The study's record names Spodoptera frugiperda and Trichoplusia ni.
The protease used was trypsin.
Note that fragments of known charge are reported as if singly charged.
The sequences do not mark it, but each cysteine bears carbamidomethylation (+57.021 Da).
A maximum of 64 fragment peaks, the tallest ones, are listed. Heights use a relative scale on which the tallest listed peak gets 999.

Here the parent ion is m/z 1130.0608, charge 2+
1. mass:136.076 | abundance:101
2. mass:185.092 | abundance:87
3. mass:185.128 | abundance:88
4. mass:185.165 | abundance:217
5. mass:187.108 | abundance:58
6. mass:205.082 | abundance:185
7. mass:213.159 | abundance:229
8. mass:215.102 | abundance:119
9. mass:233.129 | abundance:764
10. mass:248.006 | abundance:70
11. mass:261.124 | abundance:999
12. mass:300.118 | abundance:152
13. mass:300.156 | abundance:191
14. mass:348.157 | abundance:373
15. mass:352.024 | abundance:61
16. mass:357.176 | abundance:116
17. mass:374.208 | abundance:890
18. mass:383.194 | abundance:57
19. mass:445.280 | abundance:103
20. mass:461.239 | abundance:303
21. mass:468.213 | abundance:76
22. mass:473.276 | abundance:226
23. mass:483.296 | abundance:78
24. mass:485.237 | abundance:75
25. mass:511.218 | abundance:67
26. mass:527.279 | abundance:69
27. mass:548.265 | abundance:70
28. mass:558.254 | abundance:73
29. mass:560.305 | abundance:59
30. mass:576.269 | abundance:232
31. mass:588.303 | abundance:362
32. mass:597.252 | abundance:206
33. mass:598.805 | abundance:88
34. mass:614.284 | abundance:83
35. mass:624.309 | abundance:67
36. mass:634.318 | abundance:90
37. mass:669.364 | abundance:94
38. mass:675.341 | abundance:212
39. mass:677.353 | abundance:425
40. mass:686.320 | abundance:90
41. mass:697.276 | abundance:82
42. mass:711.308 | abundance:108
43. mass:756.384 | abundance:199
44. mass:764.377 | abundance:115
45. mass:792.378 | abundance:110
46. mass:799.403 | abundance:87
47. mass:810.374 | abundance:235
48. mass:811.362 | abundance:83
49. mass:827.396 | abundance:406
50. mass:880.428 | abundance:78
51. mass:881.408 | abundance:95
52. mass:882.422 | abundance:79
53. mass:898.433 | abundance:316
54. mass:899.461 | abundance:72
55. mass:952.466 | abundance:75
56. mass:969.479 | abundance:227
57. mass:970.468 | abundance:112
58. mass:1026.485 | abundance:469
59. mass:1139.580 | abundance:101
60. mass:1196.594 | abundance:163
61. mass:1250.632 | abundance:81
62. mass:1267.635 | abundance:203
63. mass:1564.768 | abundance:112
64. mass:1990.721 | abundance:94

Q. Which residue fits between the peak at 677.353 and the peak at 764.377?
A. Between the peaks lies a gap of 87.024, matching serine (S), for which the residue mass is 87.032.

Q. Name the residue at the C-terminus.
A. The residue is alanine (A).

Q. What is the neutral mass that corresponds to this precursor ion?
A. 2258.107 Da [(m/z − 1.00728) × 2].

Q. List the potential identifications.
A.
1) LADANEGGVAAGLGALDSPYLVDA: secure

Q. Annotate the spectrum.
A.
imm. Y: 136.076
b2: 185.128
y2: 205.082
internal DSP: 300.118
b3: 300.156
internal SPY: 348.157
internal GALD: 357.176
internal PYL: 374.208
internal SPYL: 461.239
b5-NH3: 468.213
internal PYLV: 473.276
b5: 485.237
internal PYLVD: 588.303
b6-NH3: 597.252
b6: 614.284
y6: 677.353
b8-NH3: 711.308
y7: 764.377
a9: 799.403
b9-NH3: 810.374
b9: 827.396
b10-H2O: 880.428
b10-NH3: 881.408
b10: 898.433
b11: 969.479
b12: 1026.485
b13: 1139.580
b14: 1196.594
b15: 1267.635
b18-H2O: 1564.768

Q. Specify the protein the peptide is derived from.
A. Glutathione synthetase (LOC113494305, A0A7E5VJC9, Trichoplusia ni), residues 470 to 493.

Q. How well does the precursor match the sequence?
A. The deviation from the calculated m/z of 1130.0606 is +0.2 ppm.